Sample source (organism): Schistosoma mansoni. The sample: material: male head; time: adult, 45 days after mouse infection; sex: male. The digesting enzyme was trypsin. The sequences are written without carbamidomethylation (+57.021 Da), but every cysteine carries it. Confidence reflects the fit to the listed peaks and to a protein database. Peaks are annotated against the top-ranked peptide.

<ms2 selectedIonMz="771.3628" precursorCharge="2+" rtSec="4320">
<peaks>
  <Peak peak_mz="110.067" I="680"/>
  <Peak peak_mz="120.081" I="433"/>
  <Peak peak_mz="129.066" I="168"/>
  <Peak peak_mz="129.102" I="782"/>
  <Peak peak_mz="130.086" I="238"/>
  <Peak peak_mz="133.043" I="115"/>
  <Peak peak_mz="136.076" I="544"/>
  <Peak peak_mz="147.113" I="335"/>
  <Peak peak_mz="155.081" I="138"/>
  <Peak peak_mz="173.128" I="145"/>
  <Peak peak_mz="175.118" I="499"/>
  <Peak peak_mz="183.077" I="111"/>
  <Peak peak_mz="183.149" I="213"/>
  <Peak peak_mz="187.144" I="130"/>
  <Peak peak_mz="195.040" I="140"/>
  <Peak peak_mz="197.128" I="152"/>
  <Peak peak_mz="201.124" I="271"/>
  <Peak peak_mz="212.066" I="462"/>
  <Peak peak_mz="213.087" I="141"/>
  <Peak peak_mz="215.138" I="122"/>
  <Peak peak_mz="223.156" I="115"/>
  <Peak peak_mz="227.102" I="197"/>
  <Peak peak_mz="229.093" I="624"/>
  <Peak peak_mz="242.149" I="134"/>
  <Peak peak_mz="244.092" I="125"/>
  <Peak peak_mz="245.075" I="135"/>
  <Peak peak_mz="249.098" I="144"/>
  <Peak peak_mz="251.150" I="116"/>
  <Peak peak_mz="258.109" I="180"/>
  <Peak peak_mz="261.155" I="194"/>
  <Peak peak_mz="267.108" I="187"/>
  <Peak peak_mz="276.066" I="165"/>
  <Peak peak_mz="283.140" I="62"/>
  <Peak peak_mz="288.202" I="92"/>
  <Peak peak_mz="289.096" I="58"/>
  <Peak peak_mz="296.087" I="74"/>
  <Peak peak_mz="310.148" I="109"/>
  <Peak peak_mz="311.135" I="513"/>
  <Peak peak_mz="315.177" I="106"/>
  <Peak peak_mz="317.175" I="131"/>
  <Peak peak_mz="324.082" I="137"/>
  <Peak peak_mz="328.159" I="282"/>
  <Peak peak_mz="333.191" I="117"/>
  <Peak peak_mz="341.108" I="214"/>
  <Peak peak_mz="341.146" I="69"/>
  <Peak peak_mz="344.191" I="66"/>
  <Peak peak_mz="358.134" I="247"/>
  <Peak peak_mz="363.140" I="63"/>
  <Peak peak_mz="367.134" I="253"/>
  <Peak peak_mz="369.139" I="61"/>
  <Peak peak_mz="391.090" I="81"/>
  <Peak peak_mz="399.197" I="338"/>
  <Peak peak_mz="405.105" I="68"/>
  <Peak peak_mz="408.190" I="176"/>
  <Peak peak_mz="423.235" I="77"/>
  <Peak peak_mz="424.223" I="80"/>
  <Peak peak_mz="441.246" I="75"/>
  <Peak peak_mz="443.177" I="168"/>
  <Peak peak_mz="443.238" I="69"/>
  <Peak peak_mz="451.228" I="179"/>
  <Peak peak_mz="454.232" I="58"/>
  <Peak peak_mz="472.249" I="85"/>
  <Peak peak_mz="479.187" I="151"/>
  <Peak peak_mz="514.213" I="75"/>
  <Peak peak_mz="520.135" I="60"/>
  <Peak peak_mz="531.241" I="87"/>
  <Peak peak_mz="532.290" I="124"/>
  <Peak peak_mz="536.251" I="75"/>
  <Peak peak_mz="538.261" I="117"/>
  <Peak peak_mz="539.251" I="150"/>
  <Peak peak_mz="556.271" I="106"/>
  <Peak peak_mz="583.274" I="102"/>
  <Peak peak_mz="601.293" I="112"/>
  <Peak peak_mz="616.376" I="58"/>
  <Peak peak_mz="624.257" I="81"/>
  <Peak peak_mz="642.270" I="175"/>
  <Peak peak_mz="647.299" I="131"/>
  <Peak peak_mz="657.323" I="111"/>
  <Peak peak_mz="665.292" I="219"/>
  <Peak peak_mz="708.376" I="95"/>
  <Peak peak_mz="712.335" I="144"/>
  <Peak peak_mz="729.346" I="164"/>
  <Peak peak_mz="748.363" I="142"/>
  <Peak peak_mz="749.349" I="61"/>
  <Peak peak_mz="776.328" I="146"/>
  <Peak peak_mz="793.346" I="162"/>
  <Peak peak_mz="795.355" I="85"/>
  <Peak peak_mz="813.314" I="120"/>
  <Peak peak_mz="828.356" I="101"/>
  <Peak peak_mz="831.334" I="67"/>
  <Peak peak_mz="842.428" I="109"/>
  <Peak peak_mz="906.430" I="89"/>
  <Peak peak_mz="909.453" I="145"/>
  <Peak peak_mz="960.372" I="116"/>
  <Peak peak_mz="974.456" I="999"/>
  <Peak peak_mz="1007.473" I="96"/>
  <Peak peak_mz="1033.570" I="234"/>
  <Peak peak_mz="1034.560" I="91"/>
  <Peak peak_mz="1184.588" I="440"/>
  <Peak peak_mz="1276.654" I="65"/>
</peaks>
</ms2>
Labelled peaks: {"y(8)": 974.456, "y(1)-H2O": 129.102, "b(2)": 229.093, "b(2)-NH3": 212.066, "y(10)": 1184.588, "y(1)": 147.113, "b(3)": 358.134, "y(1)-NH3": 130.086, "b(3)-NH3": 341.108, "PETDAQ internal": 642.270, "PETD internal": 443.177, "y(6)": 748.363, "y(4)": 532.290, "y(2)": 333.191, "y(11)++": 657.323, "PETDA internal": 514.213, "NEP internal": 341.146, "y(3)-H2O": 443.238, "NEPL internal": 454.232}
Leading candidate: NNEPLPETDAQWK, 99%
Chemical formula: C67H100N18O24
Calculated mass: 1540.7158 Da
Share of listed intensity explained: 31%
Source protein: Innexin (inx, G4V7R3)
Location: 84-96
Residues whose order the peaks leave open: P4-L5, P6-E7, T8-D9, A10-Q11